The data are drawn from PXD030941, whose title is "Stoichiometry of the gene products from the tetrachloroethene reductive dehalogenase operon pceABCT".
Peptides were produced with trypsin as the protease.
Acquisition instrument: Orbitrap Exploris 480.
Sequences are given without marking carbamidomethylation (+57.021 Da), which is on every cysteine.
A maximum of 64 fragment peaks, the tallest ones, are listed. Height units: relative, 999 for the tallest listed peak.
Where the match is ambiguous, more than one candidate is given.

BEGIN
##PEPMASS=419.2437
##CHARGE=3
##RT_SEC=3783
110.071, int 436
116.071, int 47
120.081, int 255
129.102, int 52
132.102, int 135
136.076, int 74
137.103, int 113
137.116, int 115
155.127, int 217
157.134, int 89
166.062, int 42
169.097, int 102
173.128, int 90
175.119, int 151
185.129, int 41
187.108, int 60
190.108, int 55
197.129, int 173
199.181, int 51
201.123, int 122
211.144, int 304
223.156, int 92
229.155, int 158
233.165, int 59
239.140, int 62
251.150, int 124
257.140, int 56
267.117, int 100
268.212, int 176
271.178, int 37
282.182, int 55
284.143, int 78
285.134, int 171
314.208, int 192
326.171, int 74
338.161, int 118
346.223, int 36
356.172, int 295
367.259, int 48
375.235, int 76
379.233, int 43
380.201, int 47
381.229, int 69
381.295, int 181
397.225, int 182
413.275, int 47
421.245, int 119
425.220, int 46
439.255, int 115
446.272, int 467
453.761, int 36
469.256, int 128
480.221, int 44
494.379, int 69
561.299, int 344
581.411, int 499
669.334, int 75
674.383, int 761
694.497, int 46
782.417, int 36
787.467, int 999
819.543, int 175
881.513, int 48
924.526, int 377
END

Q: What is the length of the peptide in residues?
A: 11 residues in total.

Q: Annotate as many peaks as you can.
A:
175.119 y1 +R
375.235 y3 +SI
446.272 y4 +A
561.299 y5 +D
674.383 y6 +L
787.467 y7 +L
924.526 y8 +H
185.129 b2 +IA
469.256 b4 +FH
271.178 y2-NH3
453.761 y8-H2O^2+
157.134 a2
173.128 internal-SI-CO
201.123 internal-SI
223.156 internal-HL-CO
251.150 internal-HL
257.140 internal-FH-CO
285.134 internal-FH
356.172 internal-AFH
110.071 imm(H)
120.081 imm(F)

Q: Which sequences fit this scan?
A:
#1 IAFHLLDASIR	almost certain